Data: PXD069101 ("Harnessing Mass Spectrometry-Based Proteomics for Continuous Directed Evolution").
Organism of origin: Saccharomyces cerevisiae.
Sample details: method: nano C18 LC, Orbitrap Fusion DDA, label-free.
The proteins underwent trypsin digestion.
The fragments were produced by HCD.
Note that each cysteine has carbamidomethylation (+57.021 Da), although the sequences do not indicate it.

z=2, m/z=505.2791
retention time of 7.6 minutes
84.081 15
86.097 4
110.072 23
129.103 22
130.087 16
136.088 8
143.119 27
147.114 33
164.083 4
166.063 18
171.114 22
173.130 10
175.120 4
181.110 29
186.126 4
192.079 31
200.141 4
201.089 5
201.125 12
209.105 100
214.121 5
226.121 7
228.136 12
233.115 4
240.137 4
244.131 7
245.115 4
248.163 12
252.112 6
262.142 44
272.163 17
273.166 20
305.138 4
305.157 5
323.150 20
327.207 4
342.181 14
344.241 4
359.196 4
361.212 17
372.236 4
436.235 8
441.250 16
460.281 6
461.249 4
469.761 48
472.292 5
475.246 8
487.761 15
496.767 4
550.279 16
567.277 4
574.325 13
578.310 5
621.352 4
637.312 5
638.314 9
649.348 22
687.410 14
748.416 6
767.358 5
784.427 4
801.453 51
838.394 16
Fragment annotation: 147.11 = y1 | 262.14 = y2 | 361.21 = y3 | 460.28 = y4 | 574.33 = y5 | 687.41 = y6 | 801.45 = y7 | 469.76 = y8²⁺ | 209.11 = b2 | 323.15 = b3 | 436.24 = b4 | 550.28 = b5 | 649.35 = b6 | 748.42 = b7 | 129.10 = y1-H2O | 130.09 = y1-NH3 | 244.13 = y2-H2O | 245.12 = y2-NH3 | 784.43 = y7-NH3 | 461.25 = y8-NH3²⁺ | 305.14 = b3-H2O | 181.11 = a2 | 621.35 = a6 | 496.77 = parent-NH3²⁺ | 186.13 = int. NV-CO | 200.14 = int. NI-CO | 214.12 = int. NV | 228.14 = int. NI | 252.11 = int. HN | 327.21 = int. INV | 342.18 = int. NIN | 441.25 = int. NINV | 84.08 = imm. K-NH3 | 86.10 = imm. L/I | 110.07 = imm. H
Proposed peptide: AHNINVVDK (high)
Chemical formula: C43H72N14O14; Calculated monoisotopic mass: 1008.5352 Da; Share of listed intensity explained: 67%; Cleavages seen: 8 of 8; Source protein: Nicotinamidase (PNC1, P53184); Protein positions: 208-216; Taxon: Saccharomyces cerevisiae; Measured neutral mass: 1008.544 Da; Stretches of unproven order: none